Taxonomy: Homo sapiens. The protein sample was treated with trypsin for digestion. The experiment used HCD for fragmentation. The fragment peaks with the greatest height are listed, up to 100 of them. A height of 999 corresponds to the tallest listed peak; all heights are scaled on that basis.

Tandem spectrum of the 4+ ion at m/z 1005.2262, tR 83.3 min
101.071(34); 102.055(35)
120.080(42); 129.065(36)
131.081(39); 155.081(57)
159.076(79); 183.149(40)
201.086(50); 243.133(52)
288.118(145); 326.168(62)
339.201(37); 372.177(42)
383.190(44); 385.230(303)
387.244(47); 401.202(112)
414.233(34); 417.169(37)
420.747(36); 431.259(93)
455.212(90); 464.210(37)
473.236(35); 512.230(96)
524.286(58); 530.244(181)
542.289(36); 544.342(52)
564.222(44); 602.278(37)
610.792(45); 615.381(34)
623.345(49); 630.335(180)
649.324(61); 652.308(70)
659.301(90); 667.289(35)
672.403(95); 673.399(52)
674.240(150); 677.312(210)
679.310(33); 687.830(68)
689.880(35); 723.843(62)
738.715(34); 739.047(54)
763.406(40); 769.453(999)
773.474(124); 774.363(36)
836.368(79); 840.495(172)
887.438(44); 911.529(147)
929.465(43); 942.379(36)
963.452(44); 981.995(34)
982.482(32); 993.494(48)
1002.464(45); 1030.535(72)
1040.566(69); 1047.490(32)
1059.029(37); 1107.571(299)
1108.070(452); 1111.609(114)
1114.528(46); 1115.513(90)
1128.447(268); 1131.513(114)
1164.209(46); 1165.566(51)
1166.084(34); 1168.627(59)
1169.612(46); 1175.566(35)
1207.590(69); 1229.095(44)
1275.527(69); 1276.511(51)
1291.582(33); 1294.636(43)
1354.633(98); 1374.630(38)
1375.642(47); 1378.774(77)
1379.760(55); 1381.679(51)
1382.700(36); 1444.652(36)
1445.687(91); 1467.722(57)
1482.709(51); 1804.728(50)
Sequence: SAELEFPLDEPDSMGADPGPPDEKDPLGAEAAPGALGQVK [very strong]
Modified residues: none | Elemental formula: C174H269N43O64S | Theoretical neutral mass: 4016.8837 Da | Precursor mass error: -2.0 ppm | Matched intensity: 65% | Cleavages seen: 26 of 39 | Neutral mass: 4016.876 Da | Order taken from the database: S1-A2, P11-S13, G15-D17, P21-D25, P26-L27, G37-K40
Ions assigned: y4 = 431.259, y5 = 544.342, y6 = 615.381, y7 = 672.403, y8 = 769.453, y8++ = 385.230, y9 = 840.495, y9++ = 420.747, y10 = 911.529, y11 = 1040.566, y12 = 1111.609, y13 = 1168.627, y15 = 1378.774, y15++ = 689.880, y20++ = 981.995, y21++ = 1030.535, y22++ = 1059.029, y23++ = 1107.571, y23+++ = 738.715, y26++ = 1229.095, y27++ = 1294.636, y34+++ = 1114.528, b2 = 159.076, b3 = 288.118, b4 = 401.202, b5 = 530.244, b6 = 677.312, b7 = 774.363, b8 = 887.438, b9 = 1002.464, b10 = 1131.513, b17 = 1804.728, y4-NH3 = 414.233, b4-H2O = 383.190, b5-H2O = 512.230, b6-H2O = 659.301, a2 = 131.081, internal-GA = 129.065, internal-PG = 155.081, internal-AE = 201.086, internal-EL = 243.133, internal-PLD = 326.168, internal-PLGA = 339.201, internal-ELE = 372.177, internal-PLDE = 455.212, internal-PGPPD = 464.210, internal-FPLD = 473.236, internal-PLDEPD = 667.289, immonium Q = 101.071, immonium E = 102.055, immonium F = 120.080, y23+++ isotope = 739.047, y23++ isotope = 1108.070